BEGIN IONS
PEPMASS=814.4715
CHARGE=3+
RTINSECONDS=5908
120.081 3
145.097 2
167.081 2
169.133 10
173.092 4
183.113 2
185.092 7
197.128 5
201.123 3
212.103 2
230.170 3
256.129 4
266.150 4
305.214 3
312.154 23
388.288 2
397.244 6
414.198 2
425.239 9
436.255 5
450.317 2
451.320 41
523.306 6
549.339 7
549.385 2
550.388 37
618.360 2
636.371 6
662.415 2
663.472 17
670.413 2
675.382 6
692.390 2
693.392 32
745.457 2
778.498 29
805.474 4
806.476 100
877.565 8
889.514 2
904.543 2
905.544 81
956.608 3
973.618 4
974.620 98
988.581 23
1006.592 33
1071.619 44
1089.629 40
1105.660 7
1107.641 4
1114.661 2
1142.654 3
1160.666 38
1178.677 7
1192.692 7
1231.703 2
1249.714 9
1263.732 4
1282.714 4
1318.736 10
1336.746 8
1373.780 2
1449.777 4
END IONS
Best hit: [TMTpro]-MISGLVTTAASMPVDIVK[TMTpro]
Match confidence: 0.99
Close rivals: none in contention
Mods: a TMTpro tag on the N-terminus and a TMTpro tag on K18
Chemical formula: C96[13C]14H191N21[15N]4O31S2
Precursor mass error: -0.1 ppm
Cleavages seen: 17 of 17
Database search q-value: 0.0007
Protein match: Mitochondrial 2-oxoglutarate/malate carrier protein (Slc25a11, P97700)
Protein positions: 227-244
Organism: Rattus norvegicus
Cleavage: one end was not made by the enzyme
Order not fixed by the main ion series: none
Peak labels:
mz,ion
806.476,b5
974.620,y6
905.544,b6
451.320,y1
1089.629,b8-H2O
1160.666,b9-H2O
550.388,y2
1006.592,b7
693.392,b4
778.498,y4
312.154,int PVD
988.581,b7-H2O
663.472,y3
169.133,int PV-CO
1318.736,b11-H2O
425.239,int PVDI
1249.714,b10
1336.746,b11
877.565,y5
1105.660,y7
549.339,b2
1178.677,b9
1192.692,y8
675.382,b4-H2O
636.371,b3
436.255,b1
197.128,int PV
1449.777,b12-H2O
1107.641,b8
173.092,int TA
1263.732,y9
305.214,tag ion
201.123,int IS
956.608,y6-H2O
183.113,int IS-H2O
1231.703,b10-H2O
618.360,b3-H2O
145.097,int TA-CO

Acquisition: Sample origin: Rattus norvegicus. Sample conditions: material: hippocampus; time: young adult (8 weeks old at start); tmt mix: ethanol gavage and water gavage rats; fraction: 18. enzyme=trypsin. For these measurements the instrument was Q Exactive HF.